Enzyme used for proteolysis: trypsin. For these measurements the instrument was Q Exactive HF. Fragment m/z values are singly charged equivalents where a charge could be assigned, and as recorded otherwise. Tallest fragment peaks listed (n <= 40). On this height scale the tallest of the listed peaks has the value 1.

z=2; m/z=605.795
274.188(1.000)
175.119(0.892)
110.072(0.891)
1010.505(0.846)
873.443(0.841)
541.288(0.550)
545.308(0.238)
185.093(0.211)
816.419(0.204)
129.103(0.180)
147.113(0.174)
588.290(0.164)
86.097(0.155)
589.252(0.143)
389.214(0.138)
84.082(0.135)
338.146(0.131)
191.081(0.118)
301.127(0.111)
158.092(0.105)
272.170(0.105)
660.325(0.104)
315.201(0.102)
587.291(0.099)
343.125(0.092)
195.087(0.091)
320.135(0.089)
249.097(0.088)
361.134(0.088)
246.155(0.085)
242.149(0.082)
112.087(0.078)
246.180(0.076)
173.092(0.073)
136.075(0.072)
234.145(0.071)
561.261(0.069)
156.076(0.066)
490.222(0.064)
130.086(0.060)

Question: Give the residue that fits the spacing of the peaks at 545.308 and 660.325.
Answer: The distance between the peaks is 115.017, which fits the residue mass of aspartate (D), 115.027.

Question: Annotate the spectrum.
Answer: 86.10 imm L/I | 110.07 imm H | 112.09 imm R-NH3 | 158.09 y1-NH3 | 173.09 a2 | 175.12 y1 | 195.09 int HG | 320.14 b3-H2O | 338.15 b3 | 545.31 y5 | 561.26 y11-H2O 2+ | 660.33 y6 | 816.42 y8 | 873.44 y9 | 1010.51 y10

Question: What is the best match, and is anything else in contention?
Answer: AEHGGVDALADR (high, 99%)

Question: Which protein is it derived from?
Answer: Secreted protein (SRIMR7_30095, A0ABY3Z7W2), residues 370 to 381.

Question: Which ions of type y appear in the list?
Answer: y1, y5, y6, y8, y9 and y10.

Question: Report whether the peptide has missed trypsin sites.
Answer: It has none.